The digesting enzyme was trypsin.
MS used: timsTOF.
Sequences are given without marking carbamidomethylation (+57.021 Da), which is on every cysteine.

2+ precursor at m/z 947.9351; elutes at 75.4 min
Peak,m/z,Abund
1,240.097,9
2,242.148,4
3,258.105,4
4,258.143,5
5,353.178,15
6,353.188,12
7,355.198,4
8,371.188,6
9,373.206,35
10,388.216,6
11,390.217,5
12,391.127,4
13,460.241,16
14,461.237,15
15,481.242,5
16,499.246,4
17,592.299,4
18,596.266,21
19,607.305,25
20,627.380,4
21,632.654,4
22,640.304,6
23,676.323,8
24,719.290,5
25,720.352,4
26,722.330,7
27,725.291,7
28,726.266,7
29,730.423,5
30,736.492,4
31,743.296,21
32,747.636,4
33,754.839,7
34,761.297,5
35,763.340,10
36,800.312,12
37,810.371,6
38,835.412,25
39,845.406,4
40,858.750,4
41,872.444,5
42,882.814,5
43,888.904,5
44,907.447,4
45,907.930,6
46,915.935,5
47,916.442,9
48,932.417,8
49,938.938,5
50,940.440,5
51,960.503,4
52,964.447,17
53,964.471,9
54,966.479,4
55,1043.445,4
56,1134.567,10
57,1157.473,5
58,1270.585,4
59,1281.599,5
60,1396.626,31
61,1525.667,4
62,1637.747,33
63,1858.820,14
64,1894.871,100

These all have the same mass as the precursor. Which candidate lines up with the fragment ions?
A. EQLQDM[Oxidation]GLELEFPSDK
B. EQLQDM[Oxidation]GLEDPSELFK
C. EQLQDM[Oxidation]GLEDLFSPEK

C (EQLQDM[Oxidation]GLEDLFSPEK). Ion types: b and y; matched: 10 for A, 9 for B and 12 for C.

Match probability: 0.99
Peak labels: 240.097: b2-H2O, 242.148: QL internal, 258.105: b2, 258.143: y2-H2O, 353.178: b3-H2O, 355.198: y3-H2O, 371.188: b3, 373.206: y3, 391.127: QDM[Oxidation] internal, 460.241: y4, 481.242: b4-H2O, 499.246: b4, 596.266: b5-H2O, 607.305: y5, 743.296: b6-H2O, 761.297: b6, 800.312: b7-H2O, 810.371: y14-H2O 2+, 835.412: y7, 915.935: precursor-CH4SO 2+, 916.442: precursor-CH4SO 2+ M+1, 938.938: precursor-H2O 2+, 964.471: y8, 1043.445: b9-NH3, 1134.567: y10, 1157.473: b10-H2O, 1270.585: b11-H2O, 1281.599: y11, 1396.626: y12, 1637.747: y14, 1894.871: precursor